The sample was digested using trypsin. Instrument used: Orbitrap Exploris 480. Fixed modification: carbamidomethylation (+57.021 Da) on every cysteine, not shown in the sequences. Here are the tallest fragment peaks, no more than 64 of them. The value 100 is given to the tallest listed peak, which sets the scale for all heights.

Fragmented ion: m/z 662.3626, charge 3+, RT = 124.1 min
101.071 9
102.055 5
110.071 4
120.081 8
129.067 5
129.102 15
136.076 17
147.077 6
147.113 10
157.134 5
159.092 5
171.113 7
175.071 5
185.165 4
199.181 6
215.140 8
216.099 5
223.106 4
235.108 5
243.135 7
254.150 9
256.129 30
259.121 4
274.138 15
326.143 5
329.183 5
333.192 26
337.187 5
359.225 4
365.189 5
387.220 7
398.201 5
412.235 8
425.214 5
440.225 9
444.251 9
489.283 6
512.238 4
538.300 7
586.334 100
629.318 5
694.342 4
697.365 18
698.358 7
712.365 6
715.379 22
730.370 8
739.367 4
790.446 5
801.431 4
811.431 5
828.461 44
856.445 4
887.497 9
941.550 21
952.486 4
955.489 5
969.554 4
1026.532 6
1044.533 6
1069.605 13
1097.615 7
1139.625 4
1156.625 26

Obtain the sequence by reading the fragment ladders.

The precursor's neutral mass is 1984.066 Da, given m/z 662.3626 and charge 3+.

From the C-terminus, the y series, with water plus one proton (19.018) as its origin:
y1 147.113: +128.095 = K
y2 333.192: +186.079 = W
y? 489.283: +156.091 = a gap that could be R, or G + V
y? 586.334: +97.051 = P
y? 715.379: +129.045 = E
y? 828.461: +113.082 = L/I
y? 941.550: +113.089 = L/I
y? 1069.605: +128.055 = a gap that could be Q, or A + G
y? 1156.625: +87.020 = S
Mass difference, last y ion to MH+: 828.45 = a gap of unknown composition

b series, read from the N-terminus, beginning at a proton (1.007):
b2 175.071: +174.064 = tentatively S + S
b3 274.138: +99.067 = V
b4 387.220: +113.082 = L/I
b5 444.251: +57.031 = G
b7 629.318: +185.067 = a gap that could be A + N, or G + Q
b8 730.370: +101.052 = T
b? 1044.533: +314.163 = a gap that could be K + W

Given the precursor mass, the b ion at 730.370 and the y ion at 1156.625 break bonds that are 99.09 apart: V

Together the steps give [174.064]VLG[185.067]TVS[128.055]LLEP[156.091]WK, with each open stretch written as its mass. L = Leu or Ile.

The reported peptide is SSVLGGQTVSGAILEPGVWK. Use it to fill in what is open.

Gap 174.064 -> SS (174.064)
Gap 185.067 -> GQ (185.080)
Gap 128.055 -> GA (128.059)
Gap 156.091 -> GV (156.090)
Its calculated mass is 1984.063 Da, and the precursor gives 1984.066.

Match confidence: 99%
Annotation: 586.33 is y5; 828.46 is y7; 256.13 is b3-18; 333.19 is y2; 1156.63 is y11; 715.38 is y6; 941.55 is y8; 697.37 is y6-18; 129.10 is y1-18; 274.14 is b3; 1069.61 is y10; 147.11 is y1; 101.07 is Q immonium; 444.25 is b5; 254.15 is PGV internal; 730.37 is b8; 215.14 is LE-28 internal; 387.22 is b4; 243.14 is LE internal; 171.11 is LG internal; 698.36 is y6-17; 1044.53 is b12; 489.28 is y4; 712.37 is b8-18; 147.08 is a2; 1026.53 is b12-18; 329.18 is QTV internal; 102.06 is E immonium; 811.43 is b9-18; 629.32 is b7; 955.49 is b11-18; 159.09 is W immonium; 175.07 is b2; 129.07 is GA internal; 216.10 is SGA internal; 1139.63 is b13-18